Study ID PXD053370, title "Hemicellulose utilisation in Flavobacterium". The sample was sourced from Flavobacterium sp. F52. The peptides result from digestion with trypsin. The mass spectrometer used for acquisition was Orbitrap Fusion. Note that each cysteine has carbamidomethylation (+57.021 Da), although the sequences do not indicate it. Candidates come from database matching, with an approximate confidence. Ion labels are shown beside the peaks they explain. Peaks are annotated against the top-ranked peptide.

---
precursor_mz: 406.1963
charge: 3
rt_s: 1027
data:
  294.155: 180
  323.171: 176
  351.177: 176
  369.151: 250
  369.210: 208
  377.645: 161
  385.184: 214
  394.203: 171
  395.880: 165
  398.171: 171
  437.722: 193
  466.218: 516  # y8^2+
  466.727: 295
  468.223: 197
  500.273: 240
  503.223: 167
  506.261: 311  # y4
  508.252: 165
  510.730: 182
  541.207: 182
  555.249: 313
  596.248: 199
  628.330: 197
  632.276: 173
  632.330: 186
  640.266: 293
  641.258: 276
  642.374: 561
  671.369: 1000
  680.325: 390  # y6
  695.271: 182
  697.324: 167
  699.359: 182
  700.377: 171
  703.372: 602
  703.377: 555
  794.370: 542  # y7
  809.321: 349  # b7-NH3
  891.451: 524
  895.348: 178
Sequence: WVHNSSDMIK
Confidence: 90%
PTMs: none
Monoisotopic mass: 1215.5706 Da
Matched intensity: 19%
Cleavages seen: 4 of 9
Precursor neutral mass: 1215.567 Da
Order not shown by the fragments: W1-V2, D7-K10